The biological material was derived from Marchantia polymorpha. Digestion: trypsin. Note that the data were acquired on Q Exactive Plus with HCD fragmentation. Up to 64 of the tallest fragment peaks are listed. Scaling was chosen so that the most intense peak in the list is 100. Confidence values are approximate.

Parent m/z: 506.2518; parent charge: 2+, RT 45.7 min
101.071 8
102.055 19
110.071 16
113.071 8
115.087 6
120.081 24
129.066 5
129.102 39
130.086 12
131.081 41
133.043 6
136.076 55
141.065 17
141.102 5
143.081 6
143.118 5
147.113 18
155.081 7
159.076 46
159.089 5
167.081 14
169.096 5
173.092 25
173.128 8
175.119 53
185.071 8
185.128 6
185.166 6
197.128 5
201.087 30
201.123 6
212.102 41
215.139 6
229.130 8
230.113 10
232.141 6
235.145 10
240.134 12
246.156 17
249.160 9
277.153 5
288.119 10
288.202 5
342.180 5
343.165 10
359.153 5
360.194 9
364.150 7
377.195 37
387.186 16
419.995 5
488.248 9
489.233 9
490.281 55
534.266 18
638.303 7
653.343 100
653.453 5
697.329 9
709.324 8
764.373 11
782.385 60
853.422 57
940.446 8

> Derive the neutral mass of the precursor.
1010.489 Da = 2 × (m/z − 1.00728).

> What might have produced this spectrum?
1. ASAEYLMAR	almost certain

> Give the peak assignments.
102.055 is imm(E), 131.081 is a2+, 136.076 is imm(Y), 141.065 is b2-H2O+, 159.076 is b2+, 173.092 is int. AE-CO, 175.119 is y1+, 201.087 is int. AE, 212.102 is b3-H2O+, 229.130 is y2-NH3+, 230.113 is b3+, 246.156 is y2+, 249.160 is int. YL-CO, 277.153 is int. YL, 288.119 is int. SAE, 359.153 is b4+, 364.150 is int. AEY, 377.195 is y3+, 490.281 is y4+, 653.343 is y5+, 764.373 is y6-H2O+, 782.385 is y6+, 853.422 is y7+, 940.446 is y8+

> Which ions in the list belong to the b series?
b2, b3 and b4.

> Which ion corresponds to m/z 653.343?
That's y5+ at m/z 653.343, in other words the last 5 residues (YLMAR), charge 1+.